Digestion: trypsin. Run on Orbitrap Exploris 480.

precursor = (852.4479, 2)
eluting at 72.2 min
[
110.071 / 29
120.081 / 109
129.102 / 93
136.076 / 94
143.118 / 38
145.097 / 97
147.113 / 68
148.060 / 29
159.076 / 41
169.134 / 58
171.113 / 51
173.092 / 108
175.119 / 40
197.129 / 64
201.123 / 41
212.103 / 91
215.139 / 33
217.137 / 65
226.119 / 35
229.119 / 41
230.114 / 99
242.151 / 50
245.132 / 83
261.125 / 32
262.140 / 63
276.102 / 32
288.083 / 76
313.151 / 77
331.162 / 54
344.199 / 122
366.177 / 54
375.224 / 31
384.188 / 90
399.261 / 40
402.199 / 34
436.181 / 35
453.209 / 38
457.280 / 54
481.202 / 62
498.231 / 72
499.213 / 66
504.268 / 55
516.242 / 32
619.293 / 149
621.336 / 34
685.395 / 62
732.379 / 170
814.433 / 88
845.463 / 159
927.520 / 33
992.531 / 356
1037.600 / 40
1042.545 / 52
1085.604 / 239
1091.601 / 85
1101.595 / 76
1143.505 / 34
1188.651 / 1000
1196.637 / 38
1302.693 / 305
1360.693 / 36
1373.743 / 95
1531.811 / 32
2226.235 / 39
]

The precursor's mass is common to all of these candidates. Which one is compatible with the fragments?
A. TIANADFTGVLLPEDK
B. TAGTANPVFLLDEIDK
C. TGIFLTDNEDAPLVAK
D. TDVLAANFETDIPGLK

Option B. b and y ion matches: 3 for A, 19 for B, 2 for C and 1 for D.

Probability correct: 99%
Assignments:
* 1188.651 = y10
* 992.531 = y8
* 1302.693 = y11
* 1085.604 = b11
* 732.379 = y6
* 845.463 = y7
* 619.293 = y5
* 344.199 = int PVF
* 120.081 = imm. F
* 173.092 = b2
* 230.114 = b3
* 145.097 = a2
* 1373.743 = y12
* 129.102 = y1-H2O
* 212.103 = b3-H2O
* 384.188 = b5-H2O
* 1091.601 = y9
* 313.151 = b4-H2O
* 498.231 = b6-H2O
* 147.113 = y1
* 499.213 = b6-NH3
* 197.129 = int PV
* 262.140 = y2
* 685.395 = int PVFLLD
* 169.134 = int PV-CO
* 504.268 = y4
* 331.162 = b4
* 457.280 = int PVFL
* 229.119 = int LD
* 201.123 = int LD-CO
* 159.076 = int GT
* 402.199 = b5
* 1531.811 = y14
* 516.242 = b6
* 375.224 = y3